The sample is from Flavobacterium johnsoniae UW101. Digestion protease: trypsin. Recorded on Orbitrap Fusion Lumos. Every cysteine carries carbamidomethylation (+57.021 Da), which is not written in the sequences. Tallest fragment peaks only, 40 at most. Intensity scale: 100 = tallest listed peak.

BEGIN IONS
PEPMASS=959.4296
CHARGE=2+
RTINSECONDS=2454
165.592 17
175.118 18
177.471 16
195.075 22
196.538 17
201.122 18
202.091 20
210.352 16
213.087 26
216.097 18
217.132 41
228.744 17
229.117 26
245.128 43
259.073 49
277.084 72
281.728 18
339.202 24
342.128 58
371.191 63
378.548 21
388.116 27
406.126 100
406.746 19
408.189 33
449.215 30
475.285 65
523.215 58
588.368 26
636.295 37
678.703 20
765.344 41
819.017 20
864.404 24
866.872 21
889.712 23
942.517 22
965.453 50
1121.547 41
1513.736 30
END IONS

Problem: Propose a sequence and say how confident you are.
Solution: {"M[+15.9949]EEPFFGVTVEIDCTK": "99%"}

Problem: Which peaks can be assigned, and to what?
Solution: 201.122 [int. VT]; 213.087 [b2-CH4SO]; 217.132 [int. PF-CO]; 229.117 [int. VE]; 245.128 [int. PF]; 259.073 [b2-H2O]; 277.084 [b2]; 342.128 [b3-CH4SO]; 388.116 [b3-H2O]; 406.126 [b3]; 408.189 [y3]; 449.215 [int. PFFG]; 523.215 [y4]; 636.295 [y5]; 765.344 [y6]; 864.404 [y7]; 965.453 [y8]; 1121.547 [y10]